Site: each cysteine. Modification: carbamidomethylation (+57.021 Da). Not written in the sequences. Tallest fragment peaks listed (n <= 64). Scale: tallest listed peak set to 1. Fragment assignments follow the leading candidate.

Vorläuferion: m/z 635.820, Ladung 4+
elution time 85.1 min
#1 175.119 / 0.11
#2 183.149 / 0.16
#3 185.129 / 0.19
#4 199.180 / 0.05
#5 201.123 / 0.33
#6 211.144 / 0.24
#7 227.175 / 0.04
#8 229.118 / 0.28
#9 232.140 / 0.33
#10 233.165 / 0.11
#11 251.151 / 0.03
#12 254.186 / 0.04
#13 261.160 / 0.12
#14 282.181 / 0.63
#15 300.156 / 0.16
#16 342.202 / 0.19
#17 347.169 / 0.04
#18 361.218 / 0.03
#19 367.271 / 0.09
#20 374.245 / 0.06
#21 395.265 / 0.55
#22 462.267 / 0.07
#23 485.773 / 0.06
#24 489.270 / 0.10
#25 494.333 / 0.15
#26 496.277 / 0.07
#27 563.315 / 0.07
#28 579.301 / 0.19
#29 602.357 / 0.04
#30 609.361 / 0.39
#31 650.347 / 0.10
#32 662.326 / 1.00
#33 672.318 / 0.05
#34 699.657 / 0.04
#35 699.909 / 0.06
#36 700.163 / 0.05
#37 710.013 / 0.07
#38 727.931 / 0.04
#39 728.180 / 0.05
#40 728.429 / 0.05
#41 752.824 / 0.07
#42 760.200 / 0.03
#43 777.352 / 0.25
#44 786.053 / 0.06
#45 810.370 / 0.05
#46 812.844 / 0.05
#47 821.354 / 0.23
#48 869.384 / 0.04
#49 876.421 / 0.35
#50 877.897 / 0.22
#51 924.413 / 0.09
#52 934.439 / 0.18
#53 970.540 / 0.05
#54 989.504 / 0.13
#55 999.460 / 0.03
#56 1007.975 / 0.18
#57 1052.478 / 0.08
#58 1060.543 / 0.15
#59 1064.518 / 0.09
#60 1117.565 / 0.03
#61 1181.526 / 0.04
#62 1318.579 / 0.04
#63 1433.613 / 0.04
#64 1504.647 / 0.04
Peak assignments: [(175.119, "y1"), (361.218, "y3"), (462.267, "y4"), (563.315, "y5"), (650.347, "y6"), (810.370, "y7"), (924.413, "y8"), (1052.478, "y9"), (1181.526, "y10"), (1318.579, "y11"), (1433.613, "y12"), (1504.647, "y13"), (752.824, "y13++"), (821.354, "y14++"), (877.897, "y15++"), (934.439, "y16++"), (1007.975, "y17++"), (672.318, "y17+++"), (1064.518, "y18++"), (710.013, "y18+++"), (786.053, "y20+++"), (185.129, "b2"), (300.156, "b3"), (812.844, "y14-NH3++"), (869.384, "y15-NH3++"), (999.460, "y17-NH3++"), (342.202, "internal-LDI"), (374.245, "internal-ILF"), (489.270, "internal-DILF")]
Leading candidate: ALDILFILHADHEQNCSTTSVR (very strong)
Mods: only the fixed ones
Backbone bonds with an ion: 19 of 21
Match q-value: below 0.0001
Source protein: Citrate synthase (gltA, Q1D6L0)
Species: Myxococcus xanthus
Order not fixed by the main ion series: A1-L2, S20-V21

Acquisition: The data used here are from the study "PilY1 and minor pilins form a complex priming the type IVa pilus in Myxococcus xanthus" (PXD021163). The sample was obtained from Myxococcus xanthus DK 1622. Sample conditions: strain: DK1622 derivative. Proteins were digested with trypsin. MS used: Q Exactive.